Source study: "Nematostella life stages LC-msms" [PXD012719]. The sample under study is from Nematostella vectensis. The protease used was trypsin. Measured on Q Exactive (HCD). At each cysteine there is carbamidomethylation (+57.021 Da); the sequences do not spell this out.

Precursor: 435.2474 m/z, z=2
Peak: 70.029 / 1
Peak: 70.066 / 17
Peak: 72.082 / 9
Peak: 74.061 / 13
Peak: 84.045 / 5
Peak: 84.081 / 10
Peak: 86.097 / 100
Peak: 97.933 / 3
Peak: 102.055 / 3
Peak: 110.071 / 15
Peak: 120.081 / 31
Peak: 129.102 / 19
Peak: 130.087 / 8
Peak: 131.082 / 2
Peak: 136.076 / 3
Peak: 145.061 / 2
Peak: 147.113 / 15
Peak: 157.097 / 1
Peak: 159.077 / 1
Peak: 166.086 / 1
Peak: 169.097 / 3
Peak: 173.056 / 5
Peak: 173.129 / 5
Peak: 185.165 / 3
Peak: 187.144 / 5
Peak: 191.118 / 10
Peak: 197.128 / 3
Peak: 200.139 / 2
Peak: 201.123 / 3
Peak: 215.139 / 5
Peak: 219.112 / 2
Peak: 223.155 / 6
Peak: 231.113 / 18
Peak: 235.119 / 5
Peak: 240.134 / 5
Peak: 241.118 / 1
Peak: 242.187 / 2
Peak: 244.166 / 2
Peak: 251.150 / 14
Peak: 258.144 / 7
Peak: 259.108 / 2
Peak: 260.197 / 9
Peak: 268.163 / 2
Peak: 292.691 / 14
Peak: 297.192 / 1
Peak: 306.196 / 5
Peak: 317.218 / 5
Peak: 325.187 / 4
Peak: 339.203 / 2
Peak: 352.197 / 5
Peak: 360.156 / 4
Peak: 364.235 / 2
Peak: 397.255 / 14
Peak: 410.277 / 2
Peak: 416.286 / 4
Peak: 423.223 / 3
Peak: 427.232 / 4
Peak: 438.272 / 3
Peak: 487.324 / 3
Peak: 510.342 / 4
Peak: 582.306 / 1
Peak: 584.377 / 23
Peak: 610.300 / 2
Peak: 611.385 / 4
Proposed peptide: [Gln->pyro-Glu]-QFTIHIK
P(correct): 99%
Mass error: -0.5 ppm; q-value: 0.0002; Order taken from the database: Q1-F2
Matched peaks:
Peak: 70.029 / 1 [n/a]
Peak: 70.066 / 17 [n/a]
Peak: 72.082 / 9 [n/a]
Peak: 74.061 / 13 [imm T]
Peak: 84.045 / 5 [a1]
Peak: 84.081 / 10 [imm K-NH3]
Peak: 86.097 / 100 [imm L/I]
Peak: 97.933 / 3 [n/a]
Peak: 102.055 / 3 [n/a]
Peak: 110.071 / 15 [imm H]
Peak: 120.081 / 31 [imm F]
Peak: 129.102 / 19 [y1-H2O]
Peak: 130.087 / 8 [y1-NH3]
Peak: 131.082 / 2 [n/a]
Peak: 136.076 / 3 [n/a]
Peak: 145.061 / 2 [n/a]
Peak: 147.113 / 15 [y1]
Peak: 157.097 / 1 [n/a]
Peak: 159.077 / 1 [n/a]
Peak: 166.086 / 1 [n/a]
Peak: 169.097 / 3 [n/a]
Peak: 173.056 / 5 [n/a]
Peak: 173.129 / 5 [n/a]
Peak: 185.165 / 3 [n/a]
Peak: 187.144 / 5 [int(TI-CO)]
Peak: 191.118 / 10 [n/a]
Peak: 197.128 / 3 [int(TI-H2O)]
Peak: 200.139 / 2 [n/a]
Peak: 201.123 / 3 [n/a]
Peak: 215.139 / 5 [int(TI)]
Peak: 219.112 / 2 [n/a]
Peak: 223.155 / 6 [int(IH-CO)]
Peak: 231.113 / 18 [a2]
Peak: 235.119 / 5 [n/a]
Peak: 240.134 / 5 [n/a]
Peak: 241.118 / 1 [n/a]
Peak: 242.187 / 2 [y2-H2O]
Peak: 244.166 / 2 [n/a]
Peak: 251.150 / 14 [int(IH)]
Peak: 258.144 / 7 [n/a]
Peak: 259.108 / 2 [b2]
Peak: 260.197 / 9 [y2]
Peak: 268.163 / 2 [n/a]
Peak: 292.691 / 14 [n/a]
Peak: 297.192 / 1 [y5-H2O^2]
Peak: 306.196 / 5 [y5^2]
Peak: 317.218 / 5 [n/a]
Peak: 325.187 / 4 [n/a]
Peak: 339.203 / 2 [n/a]
Peak: 352.197 / 5 [int(TIH)]
Peak: 360.156 / 4 [b3]
Peak: 364.235 / 2 [int(IHI)]
Peak: 397.255 / 14 [y3]
Peak: 410.277 / 2 [n/a]
Peak: 416.286 / 4 [n/a]
Peak: 423.223 / 3 [n/a]
Peak: 427.232 / 4 [n/a]
Peak: 438.272 / 3 [n/a]
Peak: 487.324 / 3 [n/a]
Peak: 510.342 / 4 [y4]
Peak: 582.306 / 1 [a5]
Peak: 584.377 / 23 [n/a]
Peak: 610.300 / 2 [b5]
Peak: 611.385 / 4 [y5]